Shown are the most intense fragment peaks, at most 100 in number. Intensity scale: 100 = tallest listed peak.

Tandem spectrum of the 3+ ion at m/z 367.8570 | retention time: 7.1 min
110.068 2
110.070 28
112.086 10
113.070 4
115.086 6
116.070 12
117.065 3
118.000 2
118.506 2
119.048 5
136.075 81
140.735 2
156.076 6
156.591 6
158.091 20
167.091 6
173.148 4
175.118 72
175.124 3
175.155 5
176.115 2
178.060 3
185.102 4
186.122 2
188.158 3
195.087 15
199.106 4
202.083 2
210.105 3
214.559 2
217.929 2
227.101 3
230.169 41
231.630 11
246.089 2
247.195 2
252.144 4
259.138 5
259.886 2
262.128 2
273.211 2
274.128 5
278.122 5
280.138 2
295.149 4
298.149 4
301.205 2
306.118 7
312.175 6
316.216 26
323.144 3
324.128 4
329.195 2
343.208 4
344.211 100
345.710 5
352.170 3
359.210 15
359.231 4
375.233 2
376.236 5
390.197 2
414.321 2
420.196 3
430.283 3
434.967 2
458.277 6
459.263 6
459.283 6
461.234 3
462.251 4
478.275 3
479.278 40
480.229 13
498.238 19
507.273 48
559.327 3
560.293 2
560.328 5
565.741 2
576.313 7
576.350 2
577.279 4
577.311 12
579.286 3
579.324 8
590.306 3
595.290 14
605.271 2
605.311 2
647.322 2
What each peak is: 344.211 b1, 136.075 imm Y, 175.118 y1, 507.273 b2, 230.169 intact tag, 479.278 a2, 110.070 imm H, 316.216 a1, 158.091 y1-17, 498.238 y4, 195.087 int. GH, 595.290 y5, 480.229 y4-18, 112.086 imm R-17, 306.118 int. EGH-18, 312.175 y2, 156.591 y2^2, 167.091 int. GH-28, 185.102 y3^2, 199.106 int. PE-28, 295.149 y2-17, 577.279 y5-18, 324.128 int. EGH, 298.149 y5^2, 352.170 y3-17, 227.101 int. PE
Plausible peptides:
- (+229.16)-NYPEGHR (confident, 99%)
PTMs: a TMT 6/10/11-plex tag on the N-terminus
Chemical formula: C45[13C]4H73N14[15N]O14
Calculated mass: 1100.5566 Da
Precursor error: -6.7 ppm
Explained intensity: 70%
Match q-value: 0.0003
Neutral mass: 1100.549 Da

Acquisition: The protease here was trypsin. MS2 fragmentation method: HCD.